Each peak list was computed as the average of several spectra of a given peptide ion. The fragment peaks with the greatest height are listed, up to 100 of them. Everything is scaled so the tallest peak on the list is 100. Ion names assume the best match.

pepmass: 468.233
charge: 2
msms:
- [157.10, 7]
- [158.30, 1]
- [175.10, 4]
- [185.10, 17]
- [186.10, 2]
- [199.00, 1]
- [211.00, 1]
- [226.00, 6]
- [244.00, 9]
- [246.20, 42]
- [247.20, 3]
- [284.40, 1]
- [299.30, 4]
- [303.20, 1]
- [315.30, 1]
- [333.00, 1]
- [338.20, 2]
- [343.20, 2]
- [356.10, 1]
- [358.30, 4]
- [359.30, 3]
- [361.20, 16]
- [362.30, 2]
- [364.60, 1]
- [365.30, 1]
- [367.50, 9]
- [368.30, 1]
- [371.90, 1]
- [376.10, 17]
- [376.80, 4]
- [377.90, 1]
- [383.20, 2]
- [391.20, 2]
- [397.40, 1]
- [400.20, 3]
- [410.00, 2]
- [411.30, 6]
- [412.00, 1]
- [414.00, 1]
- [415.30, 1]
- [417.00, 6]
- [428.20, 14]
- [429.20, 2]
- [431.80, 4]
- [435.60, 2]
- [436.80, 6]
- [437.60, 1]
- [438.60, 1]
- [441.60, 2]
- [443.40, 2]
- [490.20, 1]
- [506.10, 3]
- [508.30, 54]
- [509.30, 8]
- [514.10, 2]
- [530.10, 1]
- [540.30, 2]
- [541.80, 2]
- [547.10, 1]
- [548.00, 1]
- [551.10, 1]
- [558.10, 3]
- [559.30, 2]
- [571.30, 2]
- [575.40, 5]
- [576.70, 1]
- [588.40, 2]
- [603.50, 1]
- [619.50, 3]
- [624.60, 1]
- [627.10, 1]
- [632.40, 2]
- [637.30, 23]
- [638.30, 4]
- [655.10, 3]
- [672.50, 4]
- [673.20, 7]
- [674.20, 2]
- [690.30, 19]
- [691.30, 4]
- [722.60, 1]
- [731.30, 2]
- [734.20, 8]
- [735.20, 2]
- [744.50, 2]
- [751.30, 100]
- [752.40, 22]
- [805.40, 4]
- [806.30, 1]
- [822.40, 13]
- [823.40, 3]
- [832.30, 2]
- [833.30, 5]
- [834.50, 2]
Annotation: 175.10 (y1), 185.10 (b2), 246.20 (y2), 299.30 (b3), 361.20 (y3), 362.30 (y3 13C), 376.10 (y6 2+), 400.20 (a4), 428.20 (b4), 429.20 (b4 13C), 508.30 (y4), 509.30 (y4 13C), 575.40 (b5), 637.30 (y5), 638.30 (y5 13C), 673.20 (b6-NH3), 674.20 (b6-NH3 13C), 690.30 (b6), 691.30 (b6 13C), 751.30 (y6), 752.40 (y6 13C), 805.40 (y7-NH3), 806.30 (y7-NH3 13C), 822.40 (y7), 823.40 (y7 13C)
Putative IDs: {"LANEFDAR": "99%"}
Chemical formula: C40H62N12O14
Theoretical neutral mass: 934.4508 Da
Backbone bonds with an ion: 7 of 7
Protein: Alanine--tRNA ligase (ala1, O13914)
Protein's organism: Schizosaccharomyces pombe

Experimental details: Sample species: Schizosaccharomyces pombe. These are CID spectra. Fragments were measured at unit resolution, so match them within 0.5 m/z.